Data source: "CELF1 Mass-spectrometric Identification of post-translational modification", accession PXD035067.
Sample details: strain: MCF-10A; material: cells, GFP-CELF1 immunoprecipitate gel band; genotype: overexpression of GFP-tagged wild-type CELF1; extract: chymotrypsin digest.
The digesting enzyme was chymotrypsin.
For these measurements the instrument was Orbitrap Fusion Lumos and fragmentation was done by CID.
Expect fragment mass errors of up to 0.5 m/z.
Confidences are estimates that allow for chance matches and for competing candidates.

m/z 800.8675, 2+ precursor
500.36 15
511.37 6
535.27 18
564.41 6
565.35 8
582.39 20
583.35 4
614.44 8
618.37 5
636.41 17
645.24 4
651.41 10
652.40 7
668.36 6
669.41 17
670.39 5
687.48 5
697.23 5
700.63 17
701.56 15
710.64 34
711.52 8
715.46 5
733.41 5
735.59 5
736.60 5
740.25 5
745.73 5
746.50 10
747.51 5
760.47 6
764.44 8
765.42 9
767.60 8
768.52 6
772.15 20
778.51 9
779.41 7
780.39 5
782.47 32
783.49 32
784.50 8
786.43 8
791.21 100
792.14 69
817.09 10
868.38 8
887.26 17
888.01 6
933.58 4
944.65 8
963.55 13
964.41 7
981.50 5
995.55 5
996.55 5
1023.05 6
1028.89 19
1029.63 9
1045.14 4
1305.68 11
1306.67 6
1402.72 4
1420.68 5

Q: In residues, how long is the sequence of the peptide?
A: Residues: 13.

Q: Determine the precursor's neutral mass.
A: 1599.720 Da, the result of (m/z minus 1.00728) times 2.

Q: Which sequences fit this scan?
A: ELFTELAEDKENY
Chance of being right: 99%

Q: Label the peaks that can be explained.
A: 710.64 b12^2, 535.27 y4-H2O, 963.55 y8-H2O, 1305.68 b11, 651.41 y5-NH3, 868.38 y7, 786.43 b7-H2O, 668.36 y5, 1306.67 b11 isotope, 733.41 b6, 715.46 b6-H2O, 981.50 y8, 1402.72 b12-NH3, 933.58 b8

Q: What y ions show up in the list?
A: y5, y7 and y8.